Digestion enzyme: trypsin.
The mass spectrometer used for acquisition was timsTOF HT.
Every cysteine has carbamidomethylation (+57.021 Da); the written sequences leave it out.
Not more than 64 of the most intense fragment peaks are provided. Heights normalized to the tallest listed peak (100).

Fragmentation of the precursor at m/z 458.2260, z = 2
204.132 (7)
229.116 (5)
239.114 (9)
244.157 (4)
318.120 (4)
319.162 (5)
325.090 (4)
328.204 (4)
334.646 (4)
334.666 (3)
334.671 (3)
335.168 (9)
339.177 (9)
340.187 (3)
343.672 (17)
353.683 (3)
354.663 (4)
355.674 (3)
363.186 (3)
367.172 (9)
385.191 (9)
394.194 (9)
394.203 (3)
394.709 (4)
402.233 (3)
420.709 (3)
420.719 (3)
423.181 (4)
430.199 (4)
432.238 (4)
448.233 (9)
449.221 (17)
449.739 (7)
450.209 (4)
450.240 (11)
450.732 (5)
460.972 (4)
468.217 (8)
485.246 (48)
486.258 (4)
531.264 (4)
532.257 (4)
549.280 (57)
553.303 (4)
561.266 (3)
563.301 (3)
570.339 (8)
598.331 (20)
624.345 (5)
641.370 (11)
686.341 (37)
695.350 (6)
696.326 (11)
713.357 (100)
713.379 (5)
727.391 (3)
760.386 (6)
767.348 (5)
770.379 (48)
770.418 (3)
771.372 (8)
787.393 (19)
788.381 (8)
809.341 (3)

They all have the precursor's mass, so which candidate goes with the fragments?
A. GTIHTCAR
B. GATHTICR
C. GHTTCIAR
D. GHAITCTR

GATHTICR (B). Matched b and y ions stand at 0 for A, 8 for B, 0 for C and 0 for D.

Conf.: 0.95
Labelled peaks:
  448.233 y3
  549.280 y4
  686.341 y5
  343.672 y5^2+
  787.393 y6
  394.194 y6^2+
  367.172 b4
  468.217 b5
  318.120 y2-NH3
  531.264 y4-H2O
  532.257 y4-NH3
  334.666 y5-H2O^2+
  385.191 y6-H2O^2+
  420.709 y7-H2O^2+
  450.209 b5-H2O
  563.301 b6-H2O
  339.177 a4
  449.221 prec-H2O^2+